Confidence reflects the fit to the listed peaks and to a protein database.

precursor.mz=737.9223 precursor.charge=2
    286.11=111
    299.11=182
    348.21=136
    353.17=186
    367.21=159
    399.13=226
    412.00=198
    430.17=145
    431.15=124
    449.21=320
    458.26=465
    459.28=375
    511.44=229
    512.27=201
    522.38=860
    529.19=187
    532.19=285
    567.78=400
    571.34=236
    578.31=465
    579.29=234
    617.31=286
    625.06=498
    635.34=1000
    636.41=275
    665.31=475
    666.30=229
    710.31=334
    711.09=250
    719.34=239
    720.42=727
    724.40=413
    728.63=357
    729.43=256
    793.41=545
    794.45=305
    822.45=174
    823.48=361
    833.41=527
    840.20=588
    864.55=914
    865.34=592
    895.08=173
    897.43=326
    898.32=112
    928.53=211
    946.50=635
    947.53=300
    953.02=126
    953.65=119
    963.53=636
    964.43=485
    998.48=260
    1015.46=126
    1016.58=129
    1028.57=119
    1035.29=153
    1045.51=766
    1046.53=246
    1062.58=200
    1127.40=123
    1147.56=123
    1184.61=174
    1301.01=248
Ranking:
1) ILDAVVAQE(me)PLHR	0.90
PTMs: methylation on E9; Chemical formula: C66H111N19O19; Calculated mass: 1473.8304 Da; Explained intensity: 29%; Backbone bonds with an ion: 8 of 12; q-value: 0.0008; Protein: 116 kDa U5 small nuclear ribonucleoprotein component (EFTUD2, Q15029); Position in protein: 791-803; Observed mass: 1473.830 Da
Assignments: 864.55 is y7, 522.38 is y4, 963.53 is y8, 793.41 is y6, 625.06 is y11(2+), 964.43 is y8 M+1, 665.31 is y5, 567.78 is y10(2+), 728.63 is p-H2O(2+), 794.45 is y6 M+1, 666.30 is y5 M+1, 1062.58 is y9, 953.65 is b9

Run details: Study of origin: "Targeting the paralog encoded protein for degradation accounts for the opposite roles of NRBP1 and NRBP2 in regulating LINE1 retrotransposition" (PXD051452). The sample was taken from Homo sapiens. Recorded for this sample: strain: MCF-7; material: cells; extract: immunoprecipitate, in-gel trypsin digest. Enzymatic digestion was performed using trypsin. Fragment tolerance: 0.5 m/z.